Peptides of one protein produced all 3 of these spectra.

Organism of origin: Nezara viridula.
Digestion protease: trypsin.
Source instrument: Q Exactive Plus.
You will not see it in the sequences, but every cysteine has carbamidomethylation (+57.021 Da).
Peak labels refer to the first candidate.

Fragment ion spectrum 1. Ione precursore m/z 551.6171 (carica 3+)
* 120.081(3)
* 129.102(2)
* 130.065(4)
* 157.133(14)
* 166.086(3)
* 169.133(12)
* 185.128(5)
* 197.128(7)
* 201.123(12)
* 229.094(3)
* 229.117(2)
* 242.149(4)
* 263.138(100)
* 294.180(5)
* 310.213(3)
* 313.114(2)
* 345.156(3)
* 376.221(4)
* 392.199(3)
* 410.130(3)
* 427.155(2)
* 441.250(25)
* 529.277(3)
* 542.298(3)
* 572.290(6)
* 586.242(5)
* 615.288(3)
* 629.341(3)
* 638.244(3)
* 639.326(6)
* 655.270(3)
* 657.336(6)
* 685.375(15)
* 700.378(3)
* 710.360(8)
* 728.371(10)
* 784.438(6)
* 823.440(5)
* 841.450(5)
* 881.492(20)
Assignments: y(2) at 294.180, y(3) at 441.250, y(4) at 572.290, y(5) at 685.375, y(6) at 784.438, y(7) at 881.492, b(2) at 229.117, b(5) at 586.242, y(1)-H2O at 129.102, b(6)-H2O at 655.270, a(2) at 201.123, PVL internal at 310.213, LMF internal at 392.199, immonium F at 120.081
Proposed peptide: DINNESVPVLMFFK [99%]

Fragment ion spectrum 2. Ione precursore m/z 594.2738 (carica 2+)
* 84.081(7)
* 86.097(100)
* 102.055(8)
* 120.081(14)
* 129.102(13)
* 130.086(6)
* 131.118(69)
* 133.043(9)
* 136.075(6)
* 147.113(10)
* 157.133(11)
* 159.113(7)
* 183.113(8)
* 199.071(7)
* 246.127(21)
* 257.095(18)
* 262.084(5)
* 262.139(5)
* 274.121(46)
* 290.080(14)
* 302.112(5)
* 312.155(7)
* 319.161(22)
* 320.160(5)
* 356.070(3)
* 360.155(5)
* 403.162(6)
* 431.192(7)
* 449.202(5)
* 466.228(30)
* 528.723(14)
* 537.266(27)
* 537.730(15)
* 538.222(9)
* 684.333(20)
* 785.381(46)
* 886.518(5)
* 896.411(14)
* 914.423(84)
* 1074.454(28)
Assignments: y(1) at 147.113, y(2) at 262.139, y(3) at 319.161, y(4) at 466.228, y(5) at 537.266, y(6) at 684.333, y(7) at 785.381, y(8) at 914.423, y(9) at 1074.454, y(9)^2+ at 537.730, b(2) at 274.121, b(3) at 403.162, y(1)-H2O at 129.102, y(1)-NH3 at 130.086, y(4)-NH3 at 449.202, y(8)-H2O at 896.411, y(9)-H2O^2+ at 528.723, a(2) at 246.127, CE-CO internal at 262.084, CE internal at 290.080, TFA internal at 320.160, immonium K-NH3 at 84.081, immonium L/I at 86.097, immonium E at 102.055, immonium F at 120.081, immonium C(cam) at 133.043
Proposed peptide: LCETFAFGDK [99%]

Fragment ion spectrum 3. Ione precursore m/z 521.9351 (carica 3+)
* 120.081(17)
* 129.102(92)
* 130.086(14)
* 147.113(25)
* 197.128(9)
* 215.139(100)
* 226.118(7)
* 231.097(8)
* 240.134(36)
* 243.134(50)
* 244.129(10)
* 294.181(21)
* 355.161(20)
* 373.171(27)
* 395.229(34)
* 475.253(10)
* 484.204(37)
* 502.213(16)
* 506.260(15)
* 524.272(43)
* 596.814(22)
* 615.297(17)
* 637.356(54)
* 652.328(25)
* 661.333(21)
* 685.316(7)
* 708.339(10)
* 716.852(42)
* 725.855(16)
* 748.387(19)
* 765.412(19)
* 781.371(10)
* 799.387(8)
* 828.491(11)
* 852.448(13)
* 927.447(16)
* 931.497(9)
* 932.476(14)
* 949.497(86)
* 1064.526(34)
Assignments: y(1) at 147.113, y(2) at 294.181, y(3) at 395.229, y(4) at 524.272, y(5) at 637.356, y(6) at 765.412, y(7) at 852.448, y(8) at 949.497, y(8)^2+ at 475.253, y(9) at 1064.526, y(10)^2+ at 596.814, y(11)^2+ at 661.333, y(12)^2+ at 725.855, b(2) at 243.134, b(5) at 615.297, b(7) at 799.387, b(8) at 927.447, y(1)-H2O at 129.102, y(1)-NH3 at 130.086, y(4)-H2O at 506.260, y(6)-NH3 at 748.387, y(8)-NH3 at 932.476, y(11)-H2O^2+ at 652.328, y(12)-H2O^2+ at 716.852, b(7)-H2O at 781.371, a(2) at 215.139, ET internal at 231.097, KD internal at 244.129, EKD-H2O internal at 355.161, EKD internal at 373.171, EEKD internal at 502.213, immonium F at 120.081
Proposed peptide: LEEKDPSQIETFK [99%]

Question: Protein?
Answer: Translationally-controlled tumor protein homolog (NEZAVI_LOCUS6380, A0A9P0ME22).

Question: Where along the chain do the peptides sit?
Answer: LCETFAFGDK (74-83), LEEKDPSQIETFK (101-113), DINNESVPVLMFFK (151-164).

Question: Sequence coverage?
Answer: 37 of 172 residues (22%).